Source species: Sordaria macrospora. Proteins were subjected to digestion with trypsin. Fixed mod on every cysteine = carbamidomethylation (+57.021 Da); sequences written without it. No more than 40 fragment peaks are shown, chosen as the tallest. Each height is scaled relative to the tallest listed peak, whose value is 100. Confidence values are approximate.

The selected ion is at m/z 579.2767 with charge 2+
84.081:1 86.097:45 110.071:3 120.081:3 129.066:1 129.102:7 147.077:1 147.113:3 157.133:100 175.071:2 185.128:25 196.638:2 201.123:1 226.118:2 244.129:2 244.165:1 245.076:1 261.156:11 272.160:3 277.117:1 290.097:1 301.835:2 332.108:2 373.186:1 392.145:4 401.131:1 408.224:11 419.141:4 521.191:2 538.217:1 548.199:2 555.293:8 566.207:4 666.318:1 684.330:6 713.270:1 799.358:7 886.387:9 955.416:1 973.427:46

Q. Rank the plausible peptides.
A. AISSDEFFNK
Confidence in the match: near certain

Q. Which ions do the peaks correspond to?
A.
m/z 157.133: a2+
m/z 973.427: y8+
m/z 86.097: imm L/I
m/z 185.128: b2+
m/z 261.156: y2+
m/z 408.224: y3+
m/z 886.387: y7+
m/z 555.293: y4+
m/z 129.102: y1-H2O+
m/z 799.358: y6+
m/z 684.330: y5+
m/z 419.141: int SSDE
m/z 392.145: int DEF
m/z 272.160: b3+
m/z 147.113: y1+
m/z 120.081: imm F
m/z 332.108: int SDE
m/z 175.071: int SS
m/z 244.129: y2-NH3+
m/z 84.081: imm K-NH3
m/z 290.097: int SSD
m/z 955.416: y8-H2O+
m/z 147.077: int SS-CO
m/z 666.318: y5-H2O+
m/z 201.123: int IS
m/z 245.076: int DE
m/z 277.117: int EF
m/z 244.165: a3+

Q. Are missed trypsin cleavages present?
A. No site was missed.